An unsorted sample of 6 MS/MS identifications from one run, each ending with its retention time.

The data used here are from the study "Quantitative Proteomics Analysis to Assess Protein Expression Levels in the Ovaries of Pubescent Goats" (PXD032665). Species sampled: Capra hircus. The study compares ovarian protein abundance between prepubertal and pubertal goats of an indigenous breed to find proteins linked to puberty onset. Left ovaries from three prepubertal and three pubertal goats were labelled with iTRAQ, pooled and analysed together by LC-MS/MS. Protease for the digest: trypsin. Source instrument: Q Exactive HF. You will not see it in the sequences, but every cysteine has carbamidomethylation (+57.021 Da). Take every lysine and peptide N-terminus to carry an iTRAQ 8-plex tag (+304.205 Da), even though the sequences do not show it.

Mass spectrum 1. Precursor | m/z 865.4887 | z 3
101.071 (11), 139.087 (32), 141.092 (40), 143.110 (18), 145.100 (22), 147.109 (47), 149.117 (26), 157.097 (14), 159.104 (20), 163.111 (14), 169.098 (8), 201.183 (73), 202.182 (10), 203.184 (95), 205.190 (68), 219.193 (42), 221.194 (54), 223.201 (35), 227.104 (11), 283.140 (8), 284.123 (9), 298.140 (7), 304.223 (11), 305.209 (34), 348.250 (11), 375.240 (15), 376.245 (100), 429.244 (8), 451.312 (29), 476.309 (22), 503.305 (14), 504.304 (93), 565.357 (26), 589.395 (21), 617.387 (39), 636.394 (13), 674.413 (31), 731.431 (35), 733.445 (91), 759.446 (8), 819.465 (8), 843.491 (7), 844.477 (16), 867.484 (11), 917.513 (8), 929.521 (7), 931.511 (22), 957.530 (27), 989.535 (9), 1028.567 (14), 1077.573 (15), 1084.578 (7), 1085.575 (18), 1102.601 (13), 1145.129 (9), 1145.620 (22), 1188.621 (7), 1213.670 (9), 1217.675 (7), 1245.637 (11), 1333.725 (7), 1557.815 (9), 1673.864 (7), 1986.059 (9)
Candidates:
#1 AQLGGPEAGKSEQPANK: 99%
Annotation: 376.245: b1 | 504.304: b2 | 733.445: y4 | 617.387: b3 | 731.431: b5 | 305.209: cleaved tag | 674.413: b4 | 451.312: y1 | 957.530: b7 | 565.357: y2 | 931.511: b13²⁺ | 476.309: a2 | 589.395: a3 | 1085.575: b9 | 844.477: y5-NH3 | 1077.573: y7 | 1028.567: b8 | 636.394: y3 | 348.250: a1 | 101.071: imm(Q) | 867.484: b12²⁺ | 989.535: y14²⁺ | 284.123: internal GPE | 283.140: internal PAN | 759.446: b10²⁺ | 819.465: y10²⁺ | 169.098: internal PA | 298.140: internal PEA
Recorded at 26.9 min

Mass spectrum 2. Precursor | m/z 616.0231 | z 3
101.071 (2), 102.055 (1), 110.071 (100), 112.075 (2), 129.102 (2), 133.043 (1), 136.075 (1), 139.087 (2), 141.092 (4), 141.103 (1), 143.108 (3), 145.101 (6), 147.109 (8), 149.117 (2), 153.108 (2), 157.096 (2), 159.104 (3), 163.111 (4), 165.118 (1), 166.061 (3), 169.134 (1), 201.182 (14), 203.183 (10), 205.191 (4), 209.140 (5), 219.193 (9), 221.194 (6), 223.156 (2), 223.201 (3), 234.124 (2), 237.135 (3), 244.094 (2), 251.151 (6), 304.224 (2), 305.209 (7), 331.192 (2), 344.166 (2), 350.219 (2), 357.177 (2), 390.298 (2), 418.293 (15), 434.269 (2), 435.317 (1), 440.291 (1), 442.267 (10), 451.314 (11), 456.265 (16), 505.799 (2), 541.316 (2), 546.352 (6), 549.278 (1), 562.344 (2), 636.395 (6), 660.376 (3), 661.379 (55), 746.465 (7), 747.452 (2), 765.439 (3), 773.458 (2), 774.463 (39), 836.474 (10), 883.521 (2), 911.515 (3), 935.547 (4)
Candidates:
#1 LQDLHVAEGQK: 99%
Annotation: 110.071: imm(H) | 661.379: b3 | 774.463: b4 | 456.265: b5²⁺ | 418.293: b1 | 451.314: y1 | 836.474: y5 | 305.209: cleaved tag | 746.465: a4 | 636.395: y3 | 251.151: internal LH | 546.352: b2 | 209.140: internal HV-CO | 935.547: y6 | 237.135: internal HV | 911.515: b5 | 765.439: y4 | 223.156: internal LH-CO | 390.298: a1 | 541.316: b7²⁺ | 350.219: internal LHV | 505.799: b6²⁺ | 883.521: a5 | 101.071: imm(Q) | 562.344: y2-NH3 | 357.177: internal QDL | 102.055: imm(E)
Recorded at 35.8 min

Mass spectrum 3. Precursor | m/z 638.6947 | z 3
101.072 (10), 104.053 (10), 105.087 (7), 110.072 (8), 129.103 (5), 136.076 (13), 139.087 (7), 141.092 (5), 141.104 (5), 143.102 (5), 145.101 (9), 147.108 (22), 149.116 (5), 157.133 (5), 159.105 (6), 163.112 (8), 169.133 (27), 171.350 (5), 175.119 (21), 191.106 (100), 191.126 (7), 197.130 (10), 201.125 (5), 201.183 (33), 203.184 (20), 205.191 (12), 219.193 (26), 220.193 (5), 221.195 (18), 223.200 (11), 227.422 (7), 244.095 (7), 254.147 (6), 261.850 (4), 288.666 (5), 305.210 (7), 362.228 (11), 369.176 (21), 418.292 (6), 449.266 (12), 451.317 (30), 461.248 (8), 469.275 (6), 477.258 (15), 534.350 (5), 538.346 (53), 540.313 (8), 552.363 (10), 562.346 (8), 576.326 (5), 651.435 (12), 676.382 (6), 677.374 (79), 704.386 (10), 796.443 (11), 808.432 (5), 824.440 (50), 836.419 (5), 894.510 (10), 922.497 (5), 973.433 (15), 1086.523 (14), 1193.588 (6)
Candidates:
#1 GSLDFPVGDAISK: 99%
Annotation: 677.374: b4 | 538.346: y2 | 824.440: b5 | 451.317: y1 | 369.176: internal PVGD | 651.435: y3 | 449.266: b2 | 796.443: a5 | 362.228: b1 | 894.510: y6 | 562.346: b3 | 305.210: cleaved tag | 254.147: internal PVG | 534.350: a3
Recorded at 46.1 min

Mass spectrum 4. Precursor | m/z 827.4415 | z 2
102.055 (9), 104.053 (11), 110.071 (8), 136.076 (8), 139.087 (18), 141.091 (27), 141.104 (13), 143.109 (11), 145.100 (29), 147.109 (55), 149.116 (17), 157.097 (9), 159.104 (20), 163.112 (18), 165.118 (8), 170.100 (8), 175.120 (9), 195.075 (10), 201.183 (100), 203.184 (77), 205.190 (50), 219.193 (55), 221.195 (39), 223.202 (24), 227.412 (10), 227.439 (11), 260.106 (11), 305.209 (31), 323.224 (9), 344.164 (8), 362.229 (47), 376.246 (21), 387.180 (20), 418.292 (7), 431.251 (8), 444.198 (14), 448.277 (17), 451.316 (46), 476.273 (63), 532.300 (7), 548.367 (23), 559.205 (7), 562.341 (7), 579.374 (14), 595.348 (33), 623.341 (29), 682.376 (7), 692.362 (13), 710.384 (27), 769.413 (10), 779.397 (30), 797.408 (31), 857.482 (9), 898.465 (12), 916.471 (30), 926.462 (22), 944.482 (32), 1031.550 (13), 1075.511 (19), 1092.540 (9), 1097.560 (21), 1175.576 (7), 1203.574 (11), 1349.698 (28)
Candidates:
#1 GNFSSFMQK: 99%
Annotation: 476.273: b2 | 362.229: b1 | 451.316: y1 | 595.348: a3 | 944.482: b6 | 797.408: b5 | 305.209: cleaved tag | 779.397: b5-H2O | 623.341: b3 | 710.384: b4 | 926.462: b6-H2O | 1075.511: b7 | 448.277: a2 | 579.374: y2 | 692.362: b4-H2O | 1031.550: y6 | 1203.574: b8 | 104.053: imm(M) | 769.413: a5 | 857.482: y4 | 682.376: a4 | 1175.576: a8 | 562.341: y2-NH3
Recorded at 40.5 min

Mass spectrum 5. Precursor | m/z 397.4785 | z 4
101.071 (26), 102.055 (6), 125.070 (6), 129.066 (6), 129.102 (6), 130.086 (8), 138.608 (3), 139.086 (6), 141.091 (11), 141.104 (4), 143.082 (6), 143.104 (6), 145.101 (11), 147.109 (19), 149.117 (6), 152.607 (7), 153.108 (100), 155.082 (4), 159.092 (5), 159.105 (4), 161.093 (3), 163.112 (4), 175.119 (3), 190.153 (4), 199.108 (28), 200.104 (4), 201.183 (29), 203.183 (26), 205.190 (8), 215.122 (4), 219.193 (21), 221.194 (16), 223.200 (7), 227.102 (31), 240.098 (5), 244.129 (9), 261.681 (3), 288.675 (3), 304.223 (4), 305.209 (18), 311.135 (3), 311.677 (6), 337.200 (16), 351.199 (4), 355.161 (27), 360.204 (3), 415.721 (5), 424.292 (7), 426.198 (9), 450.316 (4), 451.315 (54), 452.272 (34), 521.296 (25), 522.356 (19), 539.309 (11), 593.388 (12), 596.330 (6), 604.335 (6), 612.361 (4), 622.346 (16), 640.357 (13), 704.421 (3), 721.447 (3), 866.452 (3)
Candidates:
#1 FSTPEQAAK: 99%
Annotation: 451.315: y1 | 355.161: internal PEQ | 101.071: imm(Q) | 521.296: b2-H2O | 522.356: y2 | 305.209: cleaved tag | 622.346: b3-H2O | 640.357: b3 | 593.388: y3 | 539.309: b2 | 426.198: internal PEQA | 102.055: imm(E) | 612.361: a3 | 704.421: y4-NH3 | 261.681: y2²⁺ | 721.447: y4 | 866.452: b5
Recorded at 30.6 min

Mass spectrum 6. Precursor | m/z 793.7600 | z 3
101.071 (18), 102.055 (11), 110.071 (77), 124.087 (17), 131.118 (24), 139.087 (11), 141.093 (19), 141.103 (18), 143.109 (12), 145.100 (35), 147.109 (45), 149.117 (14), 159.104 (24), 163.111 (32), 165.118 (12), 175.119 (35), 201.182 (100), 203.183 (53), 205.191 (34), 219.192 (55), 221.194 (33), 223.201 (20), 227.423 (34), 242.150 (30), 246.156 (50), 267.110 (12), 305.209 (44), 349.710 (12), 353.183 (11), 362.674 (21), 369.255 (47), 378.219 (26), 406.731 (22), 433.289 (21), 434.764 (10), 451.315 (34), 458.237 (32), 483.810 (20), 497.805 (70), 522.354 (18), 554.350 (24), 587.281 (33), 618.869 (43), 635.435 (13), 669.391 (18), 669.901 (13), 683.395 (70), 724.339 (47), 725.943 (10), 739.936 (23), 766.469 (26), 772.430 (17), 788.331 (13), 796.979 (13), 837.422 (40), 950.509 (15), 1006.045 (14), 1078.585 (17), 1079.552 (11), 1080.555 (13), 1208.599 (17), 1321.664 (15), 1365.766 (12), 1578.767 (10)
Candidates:
#1 KQELEEILHEM(+15.99)EAR: 99%
Annotation: 110.071: imm(H) | 497.805: b3²⁺ | 683.395: b6²⁺ | 246.156: y2 | 369.255: b1²⁺ | 724.339: y6-CH4SO | 305.209: cleaved tag | 618.869: b5²⁺ | 837.422: y7-CH4SO | 175.119: y1 | 458.237: y4-CH4SO | 554.350: b4²⁺ | 739.936: b7²⁺ | 433.289: b2²⁺ | 101.071: imm(Q) | 772.430: p-CH4SO³⁺ | 1321.664: y11-CH4SO | 788.331: y6 | 1365.766: b6 | 102.055: imm(E) | 1578.767: y13-CH4SO
Recorded at 44.5 min